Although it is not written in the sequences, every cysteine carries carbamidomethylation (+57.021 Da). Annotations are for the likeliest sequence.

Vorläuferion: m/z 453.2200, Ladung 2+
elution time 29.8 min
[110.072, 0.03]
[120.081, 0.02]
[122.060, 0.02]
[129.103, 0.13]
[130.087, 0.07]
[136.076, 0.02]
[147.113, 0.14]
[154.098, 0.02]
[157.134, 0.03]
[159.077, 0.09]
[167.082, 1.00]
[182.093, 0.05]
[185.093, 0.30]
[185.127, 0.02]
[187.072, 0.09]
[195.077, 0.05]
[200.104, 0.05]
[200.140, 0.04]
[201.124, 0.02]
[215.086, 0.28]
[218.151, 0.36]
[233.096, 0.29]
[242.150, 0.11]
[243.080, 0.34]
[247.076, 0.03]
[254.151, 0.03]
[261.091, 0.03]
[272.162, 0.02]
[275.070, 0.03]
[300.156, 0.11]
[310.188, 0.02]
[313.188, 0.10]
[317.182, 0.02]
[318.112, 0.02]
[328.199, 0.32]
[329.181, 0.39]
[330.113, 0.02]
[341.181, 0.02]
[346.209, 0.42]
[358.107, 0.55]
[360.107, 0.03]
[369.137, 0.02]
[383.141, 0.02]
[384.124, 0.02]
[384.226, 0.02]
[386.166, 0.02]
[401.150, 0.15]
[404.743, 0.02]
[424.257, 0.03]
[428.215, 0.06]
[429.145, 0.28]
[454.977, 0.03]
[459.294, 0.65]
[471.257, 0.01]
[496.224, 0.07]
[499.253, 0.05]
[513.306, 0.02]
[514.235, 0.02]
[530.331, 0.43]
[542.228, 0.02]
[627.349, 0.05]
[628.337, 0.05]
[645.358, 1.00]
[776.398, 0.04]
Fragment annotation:
| m/z | ion |
|---|---|
| 147.11 | y_1 +K |
| 218.15 | y_2 +A |
| 346.21 | y_3 +Q |
| 459.29 | y_4 +I |
| 530.33 | y_5 +A |
| 645.36 | y_6 +D |
| 776.40 | y_7 +M |
| 261.09 | b_2 +EM |
| 129.10 | y_1-18 |
| 130.09 | y_1-17 |
| 200.14 | y_2-18 |
| 201.12 | y_2-17 |
| 328.20 | y_3-18 |
| 329.18 | y_3-17 |
| 513.31 | y_5-17 |
| 627.35 | y_6-18 |
| 628.34 | y_6-17 |
| 243.08 | b_2-18 |
| 358.11 | b_3-18 |
| 429.15 | b_4-18 |
| 542.23 | b_5-18 |
| 233.10 | a_2 |
| 157.13 | int(AI-28) |
| 159.08 | int(DA-28) |
| 185.13 | int(AI) |
| 187.07 | int(DA) |
| 200.10 | int(QA) |
| 242.15 | int(IQ) |
| 247.08 | int(MD) |
| 300.16 | int(DAI) |
| 313.19 | int(AIQ) |
| 318.11 | int(MDA) |
| 384.23 | int(AIQA) |
| 428.22 | int(DAIQ) |
Rank 1: EMDAIQAK (prob. 0.90)
Modifications: none; Elemental formula: C37H64N10O14S; Theoretical neutral mass: 904.4324 Da; Mass error: -7.7 ppm; Matched intensity: 73%; Bond coverage: 7 of 7; Species: Homo sapiens; Observed mass: 904.425 Da; Residues the ladder does not order: none

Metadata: Sample from Homo sapiens. Cleaved with trypsin. Fragmentation = HCD.